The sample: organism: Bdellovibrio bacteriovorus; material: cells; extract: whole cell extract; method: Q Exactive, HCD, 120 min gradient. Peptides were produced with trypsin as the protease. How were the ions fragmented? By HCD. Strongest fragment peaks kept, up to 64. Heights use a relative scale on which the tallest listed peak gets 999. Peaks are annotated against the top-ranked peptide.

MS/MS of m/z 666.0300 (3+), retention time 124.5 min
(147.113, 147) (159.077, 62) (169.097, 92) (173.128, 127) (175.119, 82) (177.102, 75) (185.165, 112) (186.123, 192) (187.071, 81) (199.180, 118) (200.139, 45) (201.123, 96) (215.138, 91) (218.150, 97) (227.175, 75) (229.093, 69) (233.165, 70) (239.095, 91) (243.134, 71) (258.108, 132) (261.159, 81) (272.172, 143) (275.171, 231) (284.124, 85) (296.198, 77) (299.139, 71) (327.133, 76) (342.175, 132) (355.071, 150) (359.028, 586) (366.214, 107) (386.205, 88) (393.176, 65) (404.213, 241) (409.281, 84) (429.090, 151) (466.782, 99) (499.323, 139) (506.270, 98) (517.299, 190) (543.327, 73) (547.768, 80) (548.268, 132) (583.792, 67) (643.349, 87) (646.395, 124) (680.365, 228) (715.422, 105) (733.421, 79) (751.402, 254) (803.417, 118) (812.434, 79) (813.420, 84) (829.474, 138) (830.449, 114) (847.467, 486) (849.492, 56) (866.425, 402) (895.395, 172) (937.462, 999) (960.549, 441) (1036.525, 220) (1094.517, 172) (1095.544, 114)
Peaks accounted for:
mz,ion
147.113,y1
159.077,int. AD-CO
173.128,a2
187.071,int. AD
200.139,y2-H2O
201.123,b2
215.138,int. LE-CO
218.150,y2
233.165,int. LF-CO
243.134,int. LE
258.108,int. ADA
261.159,int. LF
275.171,y3
386.205,y4-H2O
404.213,y4
499.323,b4
517.299,y5
646.395,b5
680.365,y6
733.421,b6
751.402,y7
847.467,b7
866.425,y8
937.462,y9
960.549,b8
1036.525,y10
First choice: SIK[Carbamidomethyl]LFSNLVADAYLEGAK
Estimated probability: 0.70
Precursor neutral mass: 1995.068 Da